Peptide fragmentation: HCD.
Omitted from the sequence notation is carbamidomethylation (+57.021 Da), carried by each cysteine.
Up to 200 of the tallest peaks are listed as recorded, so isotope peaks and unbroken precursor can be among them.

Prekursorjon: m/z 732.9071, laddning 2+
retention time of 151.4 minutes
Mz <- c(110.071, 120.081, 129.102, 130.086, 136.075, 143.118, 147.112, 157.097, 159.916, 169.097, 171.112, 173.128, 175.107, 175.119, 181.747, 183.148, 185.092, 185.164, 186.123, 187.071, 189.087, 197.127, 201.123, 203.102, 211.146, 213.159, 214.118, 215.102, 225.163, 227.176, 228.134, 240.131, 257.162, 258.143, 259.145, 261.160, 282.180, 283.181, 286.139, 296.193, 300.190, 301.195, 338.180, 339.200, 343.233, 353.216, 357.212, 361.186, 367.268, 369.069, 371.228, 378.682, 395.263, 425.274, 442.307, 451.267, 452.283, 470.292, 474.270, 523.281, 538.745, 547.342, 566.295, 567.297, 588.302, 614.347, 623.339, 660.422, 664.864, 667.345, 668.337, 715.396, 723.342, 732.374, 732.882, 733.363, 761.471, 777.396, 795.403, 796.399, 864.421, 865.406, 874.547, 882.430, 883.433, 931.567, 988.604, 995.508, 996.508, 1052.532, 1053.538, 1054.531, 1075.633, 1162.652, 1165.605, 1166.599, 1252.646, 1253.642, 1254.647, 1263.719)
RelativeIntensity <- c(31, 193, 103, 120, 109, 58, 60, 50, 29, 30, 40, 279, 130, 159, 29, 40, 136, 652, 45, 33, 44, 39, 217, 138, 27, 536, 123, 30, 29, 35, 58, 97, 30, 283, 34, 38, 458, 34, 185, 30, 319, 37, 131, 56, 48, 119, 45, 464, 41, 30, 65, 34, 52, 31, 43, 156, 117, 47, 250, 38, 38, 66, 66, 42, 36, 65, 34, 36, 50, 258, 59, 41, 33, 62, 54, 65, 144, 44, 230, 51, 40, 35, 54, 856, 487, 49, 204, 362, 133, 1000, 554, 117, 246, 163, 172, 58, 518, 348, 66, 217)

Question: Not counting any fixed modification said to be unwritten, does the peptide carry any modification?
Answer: No, none.

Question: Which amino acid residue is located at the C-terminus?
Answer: Arginine, i.e. R.

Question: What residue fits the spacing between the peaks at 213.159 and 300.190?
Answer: Difference 87.031, in line with serine (S) (residue mass 87.032).

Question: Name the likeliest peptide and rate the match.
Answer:
  VLSLGLSQTDIYR 0.99

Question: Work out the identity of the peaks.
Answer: imm Y (136.075), internal LG-CO (143.118), internal LG (171.112), internal LS-CO (173.128), y(1) (175.119), a(2) (185.164), internal LS (201.123), b(2) (213.159), internal SLG-H2O (240.131), internal SLG (258.143), internal SLG iso1 (259.145), b(3)-H2O (282.180), b(3)-H2O iso1 (283.181), b(3) (300.190), b(3) iso1 (301.195), y(2) (338.180), internal LSLG (371.228), b(4)-H2O (395.263), y(3) (451.267), b(5)-H2O (452.283), b(5) (470.292), y(4) (566.295), y(4) iso1 (567.297), y(5) (667.345), y(6)-H2O (777.396), y(6) (795.403), y(6) iso1 (796.399), y(7)-H2O (864.421), y(7)-NH3 (865.406), y(7) (882.430), y(7) iso1 (883.433), y(8) (995.508), y(8) iso1 (996.508), y(9) (1052.532), y(9) iso1 (1053.538), y(10) (1165.605), y(10) iso1 (1166.599), y(11) (1252.646), y(11) iso1 (1253.642), y(11) iso2 (1254.647)

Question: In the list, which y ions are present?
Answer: y1, y2, y3, y4, y5, y6, y7, y8, y9, y10 and y11.

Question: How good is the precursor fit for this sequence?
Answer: We calculate m/z 732.9065, so the error is +0.9 ppm.